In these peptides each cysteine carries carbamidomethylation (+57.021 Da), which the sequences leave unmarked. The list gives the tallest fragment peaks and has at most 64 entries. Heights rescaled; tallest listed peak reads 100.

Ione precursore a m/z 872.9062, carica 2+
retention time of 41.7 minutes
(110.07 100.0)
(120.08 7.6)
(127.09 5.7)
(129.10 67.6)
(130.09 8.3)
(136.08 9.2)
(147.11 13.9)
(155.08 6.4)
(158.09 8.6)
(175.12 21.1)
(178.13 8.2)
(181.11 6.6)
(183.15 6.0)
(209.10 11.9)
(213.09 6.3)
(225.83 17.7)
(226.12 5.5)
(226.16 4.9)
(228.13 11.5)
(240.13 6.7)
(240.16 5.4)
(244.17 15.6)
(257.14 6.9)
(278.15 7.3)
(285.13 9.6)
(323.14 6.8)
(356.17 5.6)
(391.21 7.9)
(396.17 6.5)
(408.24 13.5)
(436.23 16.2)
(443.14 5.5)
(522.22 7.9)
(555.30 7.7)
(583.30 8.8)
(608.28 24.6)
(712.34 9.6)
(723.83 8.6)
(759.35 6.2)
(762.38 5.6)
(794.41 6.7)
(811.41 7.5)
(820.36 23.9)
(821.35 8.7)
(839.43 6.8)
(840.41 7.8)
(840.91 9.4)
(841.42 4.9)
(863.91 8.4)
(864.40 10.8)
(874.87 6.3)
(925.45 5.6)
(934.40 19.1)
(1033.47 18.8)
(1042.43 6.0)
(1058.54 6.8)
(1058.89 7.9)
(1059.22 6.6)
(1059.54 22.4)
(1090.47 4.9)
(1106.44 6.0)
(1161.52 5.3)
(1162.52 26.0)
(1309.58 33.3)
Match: LNAHFEVNPDCSVSR [99%]
Molecular formula: C73H113N23O25S
Calculated mass: 1743.7999 Da
Bond coverage: 9 of 14
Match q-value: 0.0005
Neutral mass: 1743.798 Da
Cleavage: one end was not made by the enzyme
Order not shown by the fragments: L1-N2, P9-D10, C11-S14
Peak assignments:
m/z 110.07: immonium H
m/z 120.08: immonium F
m/z 158.09: y_1-NH3
m/z 175.12: y_1
m/z 181.11: int. AH-CO
m/z 209.10: int. AH
m/z 213.09: int. PD
m/z 228.13: b_2
m/z 257.14: int. HF-CO
m/z 285.13: int. HF
m/z 356.17: int. AHF
m/z 408.24: a_4
m/z 436.23: b_4
m/z 555.30: a_5
m/z 583.30: b_5
m/z 608.28: y_5
m/z 712.34: b_6
m/z 723.83: y_12++
m/z 759.35: y_13++
m/z 811.41: b_7
m/z 820.36: y_7
m/z 863.91: precursor-H2O++
m/z 864.40: precursor-NH3++
m/z 925.45: b_8
m/z 934.40: y_8
m/z 1033.47: y_9
m/z 1162.52: y_10
m/z 1309.58: y_11

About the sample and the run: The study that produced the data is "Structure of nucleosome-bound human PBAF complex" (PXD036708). Origin (species): Homo sapiens. Conditions of this sample: strain: Expi293F; material: purified recombinant PBAF complex bound to acetylated nucleosome; treatment: DSS cross-linking with ADP-BeF3. Proteins were proteolysed with trypsin. The spectra come from Q Exactive, and fragmentation was by HCD.